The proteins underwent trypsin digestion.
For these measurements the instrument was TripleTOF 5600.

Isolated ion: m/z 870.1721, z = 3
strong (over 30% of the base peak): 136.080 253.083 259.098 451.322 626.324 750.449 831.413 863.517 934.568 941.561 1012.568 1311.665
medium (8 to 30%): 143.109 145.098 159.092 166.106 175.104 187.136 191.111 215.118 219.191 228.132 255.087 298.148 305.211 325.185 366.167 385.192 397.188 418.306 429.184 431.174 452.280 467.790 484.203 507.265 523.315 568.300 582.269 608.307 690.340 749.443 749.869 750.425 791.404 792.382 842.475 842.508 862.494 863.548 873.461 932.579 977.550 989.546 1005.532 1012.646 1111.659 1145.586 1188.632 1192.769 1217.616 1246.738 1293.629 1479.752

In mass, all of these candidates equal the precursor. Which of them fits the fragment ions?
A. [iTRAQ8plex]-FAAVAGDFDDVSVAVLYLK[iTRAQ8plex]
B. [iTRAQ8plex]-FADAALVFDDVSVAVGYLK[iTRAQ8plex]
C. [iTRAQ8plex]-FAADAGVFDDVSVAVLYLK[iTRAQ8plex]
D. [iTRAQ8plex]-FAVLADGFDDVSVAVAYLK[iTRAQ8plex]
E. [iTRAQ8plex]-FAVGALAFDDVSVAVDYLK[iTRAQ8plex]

Candidate E. Ion types: b and y; matched: 3 for A, 3 for B, 3 for C, 3 for D and 11 for E.

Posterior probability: 0.99
Fragment annotation: 228.132 internal AVG | 305.211 tag ion | 451.322 y1 | 452.280 b1 | 523.315 b2 | 750.449 b5 | 842.508 y4 | 863.517 b6 | 873.461 y13++ | 934.568 b7 | 941.561 y5 | 1111.659 y7 | 1311.665 b10 | 1479.752 b12-H2O